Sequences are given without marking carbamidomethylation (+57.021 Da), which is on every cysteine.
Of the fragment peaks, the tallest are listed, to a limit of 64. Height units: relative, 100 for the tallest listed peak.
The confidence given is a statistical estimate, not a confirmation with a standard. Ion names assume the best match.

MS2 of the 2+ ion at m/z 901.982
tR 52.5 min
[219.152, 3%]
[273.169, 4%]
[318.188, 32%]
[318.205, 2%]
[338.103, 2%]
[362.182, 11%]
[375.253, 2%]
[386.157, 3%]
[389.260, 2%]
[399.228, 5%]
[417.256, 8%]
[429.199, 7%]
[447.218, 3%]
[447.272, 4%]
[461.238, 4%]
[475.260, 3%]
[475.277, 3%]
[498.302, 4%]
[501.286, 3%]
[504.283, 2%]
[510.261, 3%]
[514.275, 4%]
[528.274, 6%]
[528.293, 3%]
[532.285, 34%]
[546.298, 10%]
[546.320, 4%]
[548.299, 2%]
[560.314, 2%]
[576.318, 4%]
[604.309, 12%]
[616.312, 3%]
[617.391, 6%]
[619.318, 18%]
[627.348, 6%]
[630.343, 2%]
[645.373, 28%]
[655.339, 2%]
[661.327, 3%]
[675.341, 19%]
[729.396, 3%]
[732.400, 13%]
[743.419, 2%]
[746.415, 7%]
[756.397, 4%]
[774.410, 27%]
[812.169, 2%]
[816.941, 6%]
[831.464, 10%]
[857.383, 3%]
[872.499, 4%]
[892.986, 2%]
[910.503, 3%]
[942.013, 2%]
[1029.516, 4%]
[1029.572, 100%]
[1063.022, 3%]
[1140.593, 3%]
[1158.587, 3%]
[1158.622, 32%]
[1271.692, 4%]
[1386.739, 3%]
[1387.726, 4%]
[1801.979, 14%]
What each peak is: 318.188 b3; 389.260 a4; 417.256 b4; 475.260 int. FVDL; 504.283 y4; 514.275 b5-H2O; 532.285 b5; 619.318 y5; 627.348 b6-H2O; 645.373 b6; 655.339 int. PTVIDE; 732.400 y6; 746.415 a7; 756.397 b7-H2O; 774.410 b7; 816.941 y14++; 831.464 y7; 892.986 precursor-H2O++; 1029.572 y9; 1140.593 y10-H2O; 1158.622 y10; 1271.692 y11; 1386.739 y12
Interpretation: AVFVDLEPTVIDEVRT
Estimated probability: 99%
Mods: none
Molecular formula: C81H131N19O27
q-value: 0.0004
Observed mass: 1801.949 Da

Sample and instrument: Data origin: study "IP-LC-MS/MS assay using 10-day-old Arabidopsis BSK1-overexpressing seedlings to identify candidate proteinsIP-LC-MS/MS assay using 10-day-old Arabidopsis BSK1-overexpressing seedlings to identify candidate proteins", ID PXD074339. Sample: Arabidopsis thaliana. Proteins were subjected to digestion with trypsin. Spectra were acquired by CID fragmentation; the instrument was timsTOF Pro.